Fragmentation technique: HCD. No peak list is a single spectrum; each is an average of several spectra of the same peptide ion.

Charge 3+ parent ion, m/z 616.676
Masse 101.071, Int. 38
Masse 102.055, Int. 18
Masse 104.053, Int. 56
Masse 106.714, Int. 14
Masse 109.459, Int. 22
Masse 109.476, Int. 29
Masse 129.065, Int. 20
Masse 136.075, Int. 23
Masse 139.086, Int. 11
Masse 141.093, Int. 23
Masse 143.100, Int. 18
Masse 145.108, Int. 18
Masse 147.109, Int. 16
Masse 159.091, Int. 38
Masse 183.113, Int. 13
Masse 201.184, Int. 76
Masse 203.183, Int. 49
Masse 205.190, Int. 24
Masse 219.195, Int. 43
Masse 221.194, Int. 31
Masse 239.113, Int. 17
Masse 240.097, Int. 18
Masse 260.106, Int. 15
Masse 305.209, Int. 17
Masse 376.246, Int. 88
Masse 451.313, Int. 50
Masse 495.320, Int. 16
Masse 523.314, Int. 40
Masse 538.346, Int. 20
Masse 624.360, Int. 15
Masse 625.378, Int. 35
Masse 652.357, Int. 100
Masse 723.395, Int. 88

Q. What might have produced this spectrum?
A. [iTRAQ8plex]-AFEAMQQLSSK[iTRAQ8plex] (prob. 99%)

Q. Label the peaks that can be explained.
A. 101.071 (imm. Q); 102.055 (imm. E); 104.053 (imm. M); 260.106 (int(MQ)); 305.209 (whole tag); 376.246 (b1); 451.313 (y1); 495.320 (a2); 523.314 (b2); 538.346 (y2); 624.360 (a3); 625.378 (y3); 652.357 (b3); 723.395 (b4)